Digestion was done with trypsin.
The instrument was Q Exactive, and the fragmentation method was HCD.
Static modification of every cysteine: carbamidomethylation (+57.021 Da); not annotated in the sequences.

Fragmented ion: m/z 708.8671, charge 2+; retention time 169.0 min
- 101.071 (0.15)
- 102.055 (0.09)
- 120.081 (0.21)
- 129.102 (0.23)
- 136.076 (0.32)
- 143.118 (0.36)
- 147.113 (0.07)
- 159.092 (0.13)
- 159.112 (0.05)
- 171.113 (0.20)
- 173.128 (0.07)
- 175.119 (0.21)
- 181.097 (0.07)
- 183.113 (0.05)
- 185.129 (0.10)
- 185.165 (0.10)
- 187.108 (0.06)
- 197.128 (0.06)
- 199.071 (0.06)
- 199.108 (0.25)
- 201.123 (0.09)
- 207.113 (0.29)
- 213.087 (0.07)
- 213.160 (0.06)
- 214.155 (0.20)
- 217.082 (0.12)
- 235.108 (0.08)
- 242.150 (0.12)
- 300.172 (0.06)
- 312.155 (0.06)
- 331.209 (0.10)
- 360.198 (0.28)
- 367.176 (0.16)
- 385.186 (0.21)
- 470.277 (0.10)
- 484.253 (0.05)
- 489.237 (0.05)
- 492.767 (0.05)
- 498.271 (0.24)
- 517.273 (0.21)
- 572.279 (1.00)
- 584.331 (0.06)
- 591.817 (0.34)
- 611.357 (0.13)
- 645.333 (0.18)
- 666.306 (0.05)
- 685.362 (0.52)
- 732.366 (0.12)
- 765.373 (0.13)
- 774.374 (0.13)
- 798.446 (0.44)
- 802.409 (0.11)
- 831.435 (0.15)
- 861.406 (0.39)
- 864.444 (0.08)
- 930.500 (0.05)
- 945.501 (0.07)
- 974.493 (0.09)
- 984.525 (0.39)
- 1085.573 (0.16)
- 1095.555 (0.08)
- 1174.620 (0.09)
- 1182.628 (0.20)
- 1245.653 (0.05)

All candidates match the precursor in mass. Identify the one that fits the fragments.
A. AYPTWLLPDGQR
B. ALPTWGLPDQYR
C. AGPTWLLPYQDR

A, sequence AYPTWLLPDGQR.

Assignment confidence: 99%
Peaks accounted for: Q immonium 101.071, Y immonium 136.076, W immonium 159.092, internal PT-CO 171.113, y1 175.119, internal PT-H2O 181.097, internal PT 199.108, a2 207.113, internal PD 213.087, b2 235.108, internal WL 300.172, y3 360.198, internal PTW-H2O 367.176, internal PTW 385.186, y8-NH3²⁺ 484.253, y8²⁺ 492.767, internal PTWL 498.271, y5 572.279, y10²⁺ 591.817, internal PTWLL 611.357, y6 685.362, b6 732.366, y7 798.446, y8 984.525, y9 1085.573, y10 1182.628